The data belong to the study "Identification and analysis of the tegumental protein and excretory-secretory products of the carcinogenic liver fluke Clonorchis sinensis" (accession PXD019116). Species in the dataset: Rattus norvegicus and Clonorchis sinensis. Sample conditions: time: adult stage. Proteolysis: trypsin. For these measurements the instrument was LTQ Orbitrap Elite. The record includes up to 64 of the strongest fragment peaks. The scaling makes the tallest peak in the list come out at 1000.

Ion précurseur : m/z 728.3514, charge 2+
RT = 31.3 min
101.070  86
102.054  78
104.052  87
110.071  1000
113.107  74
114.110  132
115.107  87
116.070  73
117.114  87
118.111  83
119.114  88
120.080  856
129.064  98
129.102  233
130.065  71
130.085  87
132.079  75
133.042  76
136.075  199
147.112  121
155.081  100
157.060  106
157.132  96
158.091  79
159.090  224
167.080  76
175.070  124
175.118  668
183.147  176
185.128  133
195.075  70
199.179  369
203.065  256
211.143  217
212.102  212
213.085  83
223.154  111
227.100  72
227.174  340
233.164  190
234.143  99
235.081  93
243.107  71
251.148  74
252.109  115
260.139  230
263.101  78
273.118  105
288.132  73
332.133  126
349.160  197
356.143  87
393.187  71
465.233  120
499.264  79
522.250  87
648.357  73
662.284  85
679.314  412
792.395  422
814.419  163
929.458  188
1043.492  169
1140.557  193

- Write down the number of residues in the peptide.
  A total of 12 residues.

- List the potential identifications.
  1) SDLPNHLNQFDR 99%

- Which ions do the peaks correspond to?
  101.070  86 imm(Q)
102.054  78 none
104.052  87 none
110.071  1000 imm(H)
113.107  74 none
114.110  132 none
115.107  87 none
116.070  73 none
117.114  87 none
118.111  83 none
119.114  88 none
120.080  856 imm(F)
129.064  98 none
129.102  233 none
130.065  71 none
130.085  87 none
132.079  75 none
133.042  76 none
136.075  199 none
147.112  121 none
155.081  100 none
157.060  106 none
157.132  96 none
158.091  79 y1-NH3+
159.090  224 none
167.080  76 none
175.070  124 a2+
175.118  668 y1+
183.147  176 internal-LP-CO
185.128  133 none
195.075  70 none
199.179  369 none
203.065  256 b2+
211.143  217 internal-LP
212.102  212 internal-PN
213.085  83 none
223.154  111 internal-HL-CO
227.100  72 none
227.174  340 none
233.164  190 none
234.143  99 none
235.081  93 none
243.107  71 internal-NQ
251.148  74 internal-HL
252.109  115 internal-NH
260.139  230 none
263.101  78 internal-FD
273.118  105 y2-NH3+
288.132  73 none
332.133  126 none
349.160  197 internal-PNH
356.143  87 none
393.187  71 none
465.233  120 y7++
499.264  79 none
522.250  87 y8++
648.357  73 none
662.284  85 y5-NH3+
679.314  412 y5+
792.395  422 y6+
814.419  163 none
929.458  188 y7+
1043.492  169 y8+
1140.557  193 y9+

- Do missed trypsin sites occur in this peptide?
  No missed sites.